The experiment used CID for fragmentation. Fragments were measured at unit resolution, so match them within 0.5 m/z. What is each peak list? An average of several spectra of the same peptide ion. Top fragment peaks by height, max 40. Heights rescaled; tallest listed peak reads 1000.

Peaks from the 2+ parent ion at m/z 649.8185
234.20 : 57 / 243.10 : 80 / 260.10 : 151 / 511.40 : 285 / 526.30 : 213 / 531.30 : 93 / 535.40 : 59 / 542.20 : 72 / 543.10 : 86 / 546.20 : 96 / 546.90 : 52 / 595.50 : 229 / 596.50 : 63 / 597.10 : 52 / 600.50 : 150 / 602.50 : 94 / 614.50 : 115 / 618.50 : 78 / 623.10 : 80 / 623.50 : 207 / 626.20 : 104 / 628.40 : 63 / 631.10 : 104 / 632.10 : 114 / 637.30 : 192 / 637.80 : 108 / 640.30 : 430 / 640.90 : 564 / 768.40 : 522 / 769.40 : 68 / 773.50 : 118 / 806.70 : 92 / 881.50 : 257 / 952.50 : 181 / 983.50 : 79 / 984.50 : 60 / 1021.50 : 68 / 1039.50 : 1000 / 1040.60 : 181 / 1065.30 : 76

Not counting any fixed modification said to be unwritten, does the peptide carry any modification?
Yes. Mods: carbamidomethylation on C2.

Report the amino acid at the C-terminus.
K, lysine.

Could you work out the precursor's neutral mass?
It comes to 1297.622 Da, via (m/z − 1.00728) × 2.

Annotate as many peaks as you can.
1039.50 = y9, 640.90 = parent-H2O++, 768.40 = y6, 511.40 = y9-H2O++, 881.50 = y7, 526.30 = y4, 637.30 = y5-H2O, 952.50 = y8, 1040.60 = y9 isotope, 260.10 = b2, 600.50 = y10++, 773.50 = b7, 531.30 = b5, 243.10 = b2-NH3, 769.40 = y6 isotope, 1021.50 = y9-H2O, 234.20 = y2

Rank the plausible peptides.
#1 VC[+57.0215]SALLEYESK (prob. 99%)

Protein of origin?
Putative ribosome biogenesis protein C8F11.04 (SPAC8F11.04, Q9UT32), residues 16 to 26.